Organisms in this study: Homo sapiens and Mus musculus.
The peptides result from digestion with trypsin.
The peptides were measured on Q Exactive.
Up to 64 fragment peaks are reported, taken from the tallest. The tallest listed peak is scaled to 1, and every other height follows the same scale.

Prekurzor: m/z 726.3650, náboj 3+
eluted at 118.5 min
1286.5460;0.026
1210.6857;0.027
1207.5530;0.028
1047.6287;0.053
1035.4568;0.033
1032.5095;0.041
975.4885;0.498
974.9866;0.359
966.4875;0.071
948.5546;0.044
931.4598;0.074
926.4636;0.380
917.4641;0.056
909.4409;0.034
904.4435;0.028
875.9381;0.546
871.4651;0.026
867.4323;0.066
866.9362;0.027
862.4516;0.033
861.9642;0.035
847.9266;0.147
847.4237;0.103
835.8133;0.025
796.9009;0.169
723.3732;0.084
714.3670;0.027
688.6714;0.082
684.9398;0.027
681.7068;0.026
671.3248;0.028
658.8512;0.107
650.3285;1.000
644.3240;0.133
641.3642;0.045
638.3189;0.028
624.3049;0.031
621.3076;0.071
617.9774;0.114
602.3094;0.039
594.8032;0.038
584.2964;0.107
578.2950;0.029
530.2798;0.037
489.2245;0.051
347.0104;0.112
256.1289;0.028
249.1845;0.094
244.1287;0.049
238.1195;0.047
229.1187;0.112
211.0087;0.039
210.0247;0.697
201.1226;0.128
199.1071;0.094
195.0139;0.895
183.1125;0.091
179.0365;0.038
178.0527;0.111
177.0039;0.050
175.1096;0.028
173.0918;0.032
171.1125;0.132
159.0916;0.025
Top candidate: LDPTGTFEKEMIGRIPC(cam)GR
Confidence: 99%
PTMs: carbamidomethylation on C17 | Elemental formula: C93H153N27O29S2 | Monoisotopic mass: 2176.0769 Da | Precursor mass error: -1.7 ppm | Matched intensity: 58% | Bond coverage: 12 of 18 | Precursor neutral mass: 2176.073 Da | Order taken from the database: M11-R14, P16-R19
Fragment annotation: 489.2245 = y4+, 602.3094 = y5+, 530.2798 = y9++, 594.8032 = y10++, 658.8512 = y11++, 723.3732 = y12++, 796.9009 = y13++, 847.4237 = y14++, 875.9381 = y15++, 926.4636 = y16++, 617.9774 = y16+++, 974.9866 = y17++, 650.3285 = y17+++, 1032.5095 = y18++, 688.6714 = y18+++, 229.1187 = b2+, 714.3670 = y12-H2O++, 866.9362 = y15-H2O++, 867.4323 = y15-NH3++, 917.4641 = y16-H2O++, 966.4875 = y17-NH3++, 201.1226 = a2+, 171.1125 = internal IG, 199.1071 = internal PT, 238.1195 = internal PTG-H2O, 256.1289 = internal PTG, 847.9266 = y14++ M+1, 975.4885 = y17++ M+1